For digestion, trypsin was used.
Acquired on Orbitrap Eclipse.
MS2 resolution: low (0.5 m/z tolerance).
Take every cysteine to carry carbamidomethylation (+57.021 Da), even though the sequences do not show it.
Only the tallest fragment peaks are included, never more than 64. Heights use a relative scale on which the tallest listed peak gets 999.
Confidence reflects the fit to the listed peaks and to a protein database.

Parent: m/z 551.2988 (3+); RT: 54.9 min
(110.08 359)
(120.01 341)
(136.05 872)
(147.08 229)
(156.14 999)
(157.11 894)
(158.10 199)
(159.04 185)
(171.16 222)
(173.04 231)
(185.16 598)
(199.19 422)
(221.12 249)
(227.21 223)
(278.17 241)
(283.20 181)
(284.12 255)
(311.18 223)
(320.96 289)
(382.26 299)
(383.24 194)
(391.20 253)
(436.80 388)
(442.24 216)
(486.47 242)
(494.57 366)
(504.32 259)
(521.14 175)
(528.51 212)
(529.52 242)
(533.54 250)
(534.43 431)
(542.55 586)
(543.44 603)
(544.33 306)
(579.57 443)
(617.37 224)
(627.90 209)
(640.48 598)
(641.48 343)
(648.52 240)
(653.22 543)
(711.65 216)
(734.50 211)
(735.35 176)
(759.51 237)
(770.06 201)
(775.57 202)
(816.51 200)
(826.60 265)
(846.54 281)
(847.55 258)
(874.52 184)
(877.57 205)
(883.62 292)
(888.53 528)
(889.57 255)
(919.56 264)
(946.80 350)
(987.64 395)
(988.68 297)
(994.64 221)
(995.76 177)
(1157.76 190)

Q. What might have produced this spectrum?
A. LAYFAVVENENVKR
Match probability: 99%

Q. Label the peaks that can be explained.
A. [(759.51, "y6"), (888.53, "y7"), (987.64, "y8"), (494.57, "y8^2"), (1157.76, "y10"), (579.57, "y10^2"), (653.22, "y11^2"), (734.50, "y12^2"), (770.06, "y13^2"), (185.16, "b2"), (504.32, "b9^2"), (120.01, "Imm-F"), (136.05, "Imm-Y"), (889.57, "y7 M+1"), (988.68, "y8 M+1")]